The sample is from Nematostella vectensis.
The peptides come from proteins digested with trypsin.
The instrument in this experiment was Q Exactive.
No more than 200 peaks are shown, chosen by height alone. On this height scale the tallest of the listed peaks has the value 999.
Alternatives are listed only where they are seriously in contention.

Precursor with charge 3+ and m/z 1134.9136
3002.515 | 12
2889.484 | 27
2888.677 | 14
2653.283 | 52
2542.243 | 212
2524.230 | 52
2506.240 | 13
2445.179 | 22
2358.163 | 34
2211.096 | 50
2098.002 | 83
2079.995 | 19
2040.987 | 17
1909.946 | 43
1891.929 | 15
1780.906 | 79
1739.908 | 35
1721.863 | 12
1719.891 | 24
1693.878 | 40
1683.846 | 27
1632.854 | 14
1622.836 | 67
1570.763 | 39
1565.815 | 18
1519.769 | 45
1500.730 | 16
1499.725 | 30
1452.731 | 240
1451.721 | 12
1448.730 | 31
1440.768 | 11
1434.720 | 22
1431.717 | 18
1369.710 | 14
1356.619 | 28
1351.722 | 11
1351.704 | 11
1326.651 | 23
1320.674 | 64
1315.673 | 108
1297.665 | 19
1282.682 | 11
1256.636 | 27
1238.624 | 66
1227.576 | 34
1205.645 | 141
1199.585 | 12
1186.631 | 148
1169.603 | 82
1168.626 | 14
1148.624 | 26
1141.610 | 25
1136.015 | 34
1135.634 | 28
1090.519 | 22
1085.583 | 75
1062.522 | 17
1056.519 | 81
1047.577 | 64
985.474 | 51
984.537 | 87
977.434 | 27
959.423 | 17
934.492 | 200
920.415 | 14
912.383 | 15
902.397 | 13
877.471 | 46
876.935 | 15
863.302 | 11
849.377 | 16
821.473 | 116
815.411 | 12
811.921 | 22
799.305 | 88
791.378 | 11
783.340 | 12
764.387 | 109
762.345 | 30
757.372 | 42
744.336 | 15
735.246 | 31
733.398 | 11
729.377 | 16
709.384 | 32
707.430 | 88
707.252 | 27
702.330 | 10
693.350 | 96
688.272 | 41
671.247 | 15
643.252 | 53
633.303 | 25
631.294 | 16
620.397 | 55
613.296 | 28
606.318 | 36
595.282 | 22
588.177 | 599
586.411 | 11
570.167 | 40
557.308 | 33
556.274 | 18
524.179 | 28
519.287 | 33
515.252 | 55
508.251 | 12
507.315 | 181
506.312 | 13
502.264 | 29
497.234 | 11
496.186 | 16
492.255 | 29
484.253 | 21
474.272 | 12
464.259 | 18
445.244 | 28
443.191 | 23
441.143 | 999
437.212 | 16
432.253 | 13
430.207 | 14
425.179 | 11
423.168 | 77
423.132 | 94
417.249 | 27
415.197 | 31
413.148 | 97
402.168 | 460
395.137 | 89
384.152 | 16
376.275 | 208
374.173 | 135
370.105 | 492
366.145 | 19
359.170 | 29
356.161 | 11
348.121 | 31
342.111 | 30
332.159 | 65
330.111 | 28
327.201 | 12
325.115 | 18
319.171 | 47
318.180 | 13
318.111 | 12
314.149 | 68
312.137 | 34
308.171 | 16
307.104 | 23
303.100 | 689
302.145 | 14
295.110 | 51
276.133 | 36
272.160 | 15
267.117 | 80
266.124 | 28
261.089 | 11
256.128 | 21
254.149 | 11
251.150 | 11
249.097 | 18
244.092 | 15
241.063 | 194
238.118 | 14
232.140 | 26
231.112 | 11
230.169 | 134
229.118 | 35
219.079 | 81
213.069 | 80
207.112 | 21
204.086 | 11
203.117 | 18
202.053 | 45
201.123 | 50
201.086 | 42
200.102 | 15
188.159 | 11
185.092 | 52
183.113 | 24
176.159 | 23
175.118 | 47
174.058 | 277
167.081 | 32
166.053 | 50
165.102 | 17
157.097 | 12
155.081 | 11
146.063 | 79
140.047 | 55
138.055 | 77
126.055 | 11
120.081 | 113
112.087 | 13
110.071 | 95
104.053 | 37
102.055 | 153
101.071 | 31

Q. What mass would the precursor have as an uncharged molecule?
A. A neutral mass of 3401.719 Da follows from (m/z − 1.00728) × 3.

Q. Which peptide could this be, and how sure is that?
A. (ac)-MEVLPSAVHQHIDAISLAQDGTLGLASSSLSGR (99%)

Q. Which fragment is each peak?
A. 101.07 is imm(Q); 102.06 is imm(E); 104.05 is imm(M); 110.07 is imm(H); 112.09 is imm(R-NH3); 146.06 is a1; 174.06 is b1; 175.12 is y1; 232.14 is y2; 238.12 is int PSA-H2O; 254.15 is int AIS-H2O; 256.13 is int PSA; 272.16 is int AIS; 302.15 is y3-NH3; 303.10 is b2; 308.17 is int AVH; 319.17 is y3; 374.17 is a3; 402.17 is b3; 432.25 is y4; 437.21 is int HIDA; 492.26 is int PSAVH; 502.26 is y5-NH3; 515.25 is b4; 519.29 is y5; 606.32 is y6; 693.35 is y7; 764.39 is y8; 876.94 is b16-H2O 2+; 877.47 is y9; 934.49 is y10; 1047.58 is y11; 1148.62 is y12; 1205.65 is y13; 1320.67 is y14; 1448.73 is y15; 1499.73 is b13; 1500.73 is b13 isotope; 1519.77 is y16; 1570.76 is b14; 1632.85 is y17; 1683.85 is b15; 1719.89 is y18

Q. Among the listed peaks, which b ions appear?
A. b1, b2, b3, b4, b13, b14 and b15.

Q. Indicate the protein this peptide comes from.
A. Uncharacterized protein (NEMVEDRAFT_v1g218450, A7SW82), residues 1 to 33 (shared; other genes: 1).

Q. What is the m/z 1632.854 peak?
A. The annotation at m/z 1632.854 is y17, which stands for the last 17 residues (LAQDGTLGLASSSLSGR), charge 1+.